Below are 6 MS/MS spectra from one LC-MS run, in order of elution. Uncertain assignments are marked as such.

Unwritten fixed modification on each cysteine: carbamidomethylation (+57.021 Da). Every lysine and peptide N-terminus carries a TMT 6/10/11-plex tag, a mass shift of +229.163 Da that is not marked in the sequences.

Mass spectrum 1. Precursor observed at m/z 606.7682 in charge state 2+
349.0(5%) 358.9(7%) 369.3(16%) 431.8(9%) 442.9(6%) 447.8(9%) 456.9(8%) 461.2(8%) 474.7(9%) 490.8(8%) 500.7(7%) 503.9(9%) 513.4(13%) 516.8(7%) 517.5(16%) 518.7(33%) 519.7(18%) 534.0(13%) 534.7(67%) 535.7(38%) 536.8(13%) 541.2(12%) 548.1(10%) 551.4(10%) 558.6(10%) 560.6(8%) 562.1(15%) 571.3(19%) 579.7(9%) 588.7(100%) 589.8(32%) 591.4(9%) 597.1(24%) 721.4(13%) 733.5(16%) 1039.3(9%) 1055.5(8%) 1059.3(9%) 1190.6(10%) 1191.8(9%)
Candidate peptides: no reliable match

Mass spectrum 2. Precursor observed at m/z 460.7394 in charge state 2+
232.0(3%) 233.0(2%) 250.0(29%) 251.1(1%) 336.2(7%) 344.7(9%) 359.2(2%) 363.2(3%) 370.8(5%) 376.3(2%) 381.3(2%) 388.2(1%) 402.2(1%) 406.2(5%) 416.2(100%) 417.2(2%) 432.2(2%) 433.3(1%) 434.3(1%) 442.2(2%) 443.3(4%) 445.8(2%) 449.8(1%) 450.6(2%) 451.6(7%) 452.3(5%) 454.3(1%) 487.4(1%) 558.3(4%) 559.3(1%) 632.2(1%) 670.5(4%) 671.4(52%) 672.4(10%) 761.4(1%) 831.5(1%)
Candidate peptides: no peptide assigned

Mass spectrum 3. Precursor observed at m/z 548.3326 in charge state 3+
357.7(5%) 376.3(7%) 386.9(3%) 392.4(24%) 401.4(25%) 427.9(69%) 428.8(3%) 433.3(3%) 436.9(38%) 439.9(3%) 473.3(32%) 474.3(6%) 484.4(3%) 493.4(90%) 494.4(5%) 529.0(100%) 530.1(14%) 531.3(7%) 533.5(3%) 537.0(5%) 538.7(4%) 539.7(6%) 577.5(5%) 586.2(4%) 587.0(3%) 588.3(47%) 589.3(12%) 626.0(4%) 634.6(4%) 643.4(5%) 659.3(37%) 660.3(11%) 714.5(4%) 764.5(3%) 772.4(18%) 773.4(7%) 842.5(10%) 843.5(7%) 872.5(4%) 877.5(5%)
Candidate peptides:
  SRVVSELLGIANR - weak, 40%
  other - weak, 60%
Peak labels:
- y4 or b2, 473.3

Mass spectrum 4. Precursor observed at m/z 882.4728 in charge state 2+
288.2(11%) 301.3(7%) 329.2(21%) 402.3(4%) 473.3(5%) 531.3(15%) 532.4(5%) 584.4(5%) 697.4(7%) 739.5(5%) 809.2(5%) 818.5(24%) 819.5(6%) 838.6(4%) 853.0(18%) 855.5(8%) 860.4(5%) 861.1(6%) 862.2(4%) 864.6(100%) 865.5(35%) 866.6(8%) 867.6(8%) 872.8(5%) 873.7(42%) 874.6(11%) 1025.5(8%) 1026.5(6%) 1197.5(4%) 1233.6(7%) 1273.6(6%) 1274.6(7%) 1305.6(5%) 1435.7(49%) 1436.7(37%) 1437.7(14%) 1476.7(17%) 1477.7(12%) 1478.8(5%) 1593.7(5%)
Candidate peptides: unassigned

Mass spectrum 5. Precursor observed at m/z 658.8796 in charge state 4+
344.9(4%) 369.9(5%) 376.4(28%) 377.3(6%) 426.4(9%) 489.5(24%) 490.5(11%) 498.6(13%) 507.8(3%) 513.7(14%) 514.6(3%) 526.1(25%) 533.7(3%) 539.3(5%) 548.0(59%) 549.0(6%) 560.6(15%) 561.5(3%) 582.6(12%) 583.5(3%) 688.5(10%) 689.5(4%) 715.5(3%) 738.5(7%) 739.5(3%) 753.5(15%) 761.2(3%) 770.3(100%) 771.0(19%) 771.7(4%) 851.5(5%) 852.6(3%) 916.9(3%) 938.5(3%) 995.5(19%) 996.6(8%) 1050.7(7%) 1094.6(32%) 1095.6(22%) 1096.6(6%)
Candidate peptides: no reliable match

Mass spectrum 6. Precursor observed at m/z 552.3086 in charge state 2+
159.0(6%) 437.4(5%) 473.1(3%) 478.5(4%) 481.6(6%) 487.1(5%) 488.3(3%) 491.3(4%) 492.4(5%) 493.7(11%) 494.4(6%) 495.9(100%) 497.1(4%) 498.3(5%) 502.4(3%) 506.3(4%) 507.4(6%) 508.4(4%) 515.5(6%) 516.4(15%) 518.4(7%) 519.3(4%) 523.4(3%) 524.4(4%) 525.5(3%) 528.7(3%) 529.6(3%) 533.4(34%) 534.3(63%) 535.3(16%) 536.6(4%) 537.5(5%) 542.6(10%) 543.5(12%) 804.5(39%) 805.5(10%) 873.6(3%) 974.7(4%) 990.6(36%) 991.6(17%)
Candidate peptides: no confident match

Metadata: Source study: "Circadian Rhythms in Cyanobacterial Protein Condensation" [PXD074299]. This sample is of Synechococcus elongatus PCC 7942 = FACHB-805 origin. Experimental condition: strain: PCC 7942; time: dawn; extract: soluble supernatant fraction. Proteins were proteolysed with trypsin. These are CID spectra acquired on Orbitrap Fusion Lumos. Fragment masses are of low resolution, good to about 0.5 m/z.